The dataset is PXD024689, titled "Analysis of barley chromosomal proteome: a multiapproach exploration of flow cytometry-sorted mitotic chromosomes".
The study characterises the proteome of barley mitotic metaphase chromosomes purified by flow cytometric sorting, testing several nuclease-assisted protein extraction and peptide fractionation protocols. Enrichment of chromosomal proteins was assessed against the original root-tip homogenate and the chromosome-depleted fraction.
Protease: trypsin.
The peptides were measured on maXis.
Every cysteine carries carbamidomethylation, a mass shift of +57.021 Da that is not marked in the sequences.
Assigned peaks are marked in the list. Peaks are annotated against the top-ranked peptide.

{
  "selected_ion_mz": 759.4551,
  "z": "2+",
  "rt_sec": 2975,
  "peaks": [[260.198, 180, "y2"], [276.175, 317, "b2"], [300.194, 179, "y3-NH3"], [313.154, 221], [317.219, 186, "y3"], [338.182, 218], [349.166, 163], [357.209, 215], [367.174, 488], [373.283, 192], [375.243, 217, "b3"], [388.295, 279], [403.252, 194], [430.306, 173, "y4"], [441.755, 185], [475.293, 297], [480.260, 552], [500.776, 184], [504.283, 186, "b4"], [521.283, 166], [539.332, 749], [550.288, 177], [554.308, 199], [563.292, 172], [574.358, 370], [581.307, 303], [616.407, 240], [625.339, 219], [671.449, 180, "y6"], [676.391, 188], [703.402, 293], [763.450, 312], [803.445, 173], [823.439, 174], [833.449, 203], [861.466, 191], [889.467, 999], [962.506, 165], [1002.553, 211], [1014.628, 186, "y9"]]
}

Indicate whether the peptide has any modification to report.
No reportable modification.

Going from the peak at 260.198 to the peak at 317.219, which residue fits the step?
The two peaks differ by 57.021; this matches glycine (G), residue mass 57.021.

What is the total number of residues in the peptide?
Its length is 13 residues.

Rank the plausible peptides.
KFVETIELQIGLK
Estimated confidence: 0.99
Alternatives: none in contention